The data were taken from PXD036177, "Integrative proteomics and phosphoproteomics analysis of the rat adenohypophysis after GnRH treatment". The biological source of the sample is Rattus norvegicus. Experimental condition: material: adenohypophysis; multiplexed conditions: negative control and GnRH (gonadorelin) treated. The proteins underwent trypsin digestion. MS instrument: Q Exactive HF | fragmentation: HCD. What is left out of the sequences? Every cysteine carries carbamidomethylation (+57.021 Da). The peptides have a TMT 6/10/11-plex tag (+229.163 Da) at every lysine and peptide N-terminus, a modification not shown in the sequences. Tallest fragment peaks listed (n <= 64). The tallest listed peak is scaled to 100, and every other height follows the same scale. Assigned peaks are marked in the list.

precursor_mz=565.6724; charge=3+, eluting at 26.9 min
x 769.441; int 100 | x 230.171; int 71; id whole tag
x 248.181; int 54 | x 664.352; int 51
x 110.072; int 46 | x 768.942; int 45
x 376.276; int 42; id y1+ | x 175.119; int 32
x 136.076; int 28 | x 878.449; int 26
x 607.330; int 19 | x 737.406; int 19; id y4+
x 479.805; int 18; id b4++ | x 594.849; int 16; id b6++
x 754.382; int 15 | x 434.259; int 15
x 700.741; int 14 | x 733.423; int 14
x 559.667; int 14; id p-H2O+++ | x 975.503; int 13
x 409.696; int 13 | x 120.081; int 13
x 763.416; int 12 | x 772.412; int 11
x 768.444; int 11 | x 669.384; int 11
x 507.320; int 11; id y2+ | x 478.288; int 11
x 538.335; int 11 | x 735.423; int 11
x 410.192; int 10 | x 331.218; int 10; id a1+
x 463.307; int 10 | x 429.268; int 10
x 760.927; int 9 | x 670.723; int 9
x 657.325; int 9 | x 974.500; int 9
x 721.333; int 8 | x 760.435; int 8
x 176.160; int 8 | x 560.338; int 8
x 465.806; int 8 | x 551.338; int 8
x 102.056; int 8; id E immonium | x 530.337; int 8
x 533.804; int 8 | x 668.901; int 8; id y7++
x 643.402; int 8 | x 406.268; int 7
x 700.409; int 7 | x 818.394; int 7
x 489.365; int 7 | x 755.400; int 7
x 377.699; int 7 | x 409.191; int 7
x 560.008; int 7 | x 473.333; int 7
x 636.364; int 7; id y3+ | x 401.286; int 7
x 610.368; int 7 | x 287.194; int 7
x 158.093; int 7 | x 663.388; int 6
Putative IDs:
  EKLETEMK | good, 90%
Formula: C66[13C]12H134N13[15N]3O22S
Monoisotopic mass: 1693.9893 Da
Error: +3.6 ppm
Matched intensity: 22%
Order not fixed by the main ion series: K2-E4